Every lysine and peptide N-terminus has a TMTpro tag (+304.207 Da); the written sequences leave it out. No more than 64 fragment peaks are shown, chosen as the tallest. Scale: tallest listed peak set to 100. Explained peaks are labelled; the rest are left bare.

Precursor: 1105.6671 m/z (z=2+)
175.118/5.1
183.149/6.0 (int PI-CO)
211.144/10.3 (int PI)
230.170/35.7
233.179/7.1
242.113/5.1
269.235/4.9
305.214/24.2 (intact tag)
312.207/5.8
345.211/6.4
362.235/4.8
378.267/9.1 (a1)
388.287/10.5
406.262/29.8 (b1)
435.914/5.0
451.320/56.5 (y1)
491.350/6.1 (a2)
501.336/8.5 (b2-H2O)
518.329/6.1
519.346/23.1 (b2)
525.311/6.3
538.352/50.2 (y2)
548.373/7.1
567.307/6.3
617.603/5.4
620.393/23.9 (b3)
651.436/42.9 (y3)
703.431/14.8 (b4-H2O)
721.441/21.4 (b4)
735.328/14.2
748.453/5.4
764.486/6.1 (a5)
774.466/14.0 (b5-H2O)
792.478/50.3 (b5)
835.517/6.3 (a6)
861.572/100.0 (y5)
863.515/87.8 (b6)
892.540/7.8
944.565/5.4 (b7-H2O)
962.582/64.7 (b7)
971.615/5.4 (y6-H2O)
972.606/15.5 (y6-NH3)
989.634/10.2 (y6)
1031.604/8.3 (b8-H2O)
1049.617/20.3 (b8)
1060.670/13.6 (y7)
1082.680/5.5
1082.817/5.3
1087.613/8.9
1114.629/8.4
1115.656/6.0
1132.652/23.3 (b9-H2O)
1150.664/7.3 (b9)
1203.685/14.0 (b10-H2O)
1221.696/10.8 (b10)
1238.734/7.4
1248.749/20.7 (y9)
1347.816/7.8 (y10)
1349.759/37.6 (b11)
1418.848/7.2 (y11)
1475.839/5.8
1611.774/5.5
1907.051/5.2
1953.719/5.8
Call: TLTTAAVSTAQPILSK (prob. 99%)
Modified residues: only the fixed ones
Theoretical neutral mass: 2209.3179 Da
Precursor mass error: +0.8 ppm
Explained intensity: 80%
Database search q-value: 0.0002
Protein's organism: Mus musculus
Precursor neutral mass: 2209.320 Da
Order taken from the database: P12-I13

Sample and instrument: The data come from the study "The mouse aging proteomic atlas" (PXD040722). Source organism: Mus musculus. Enzyme: trypsin. Measured on Orbitrap Fusion Lumos.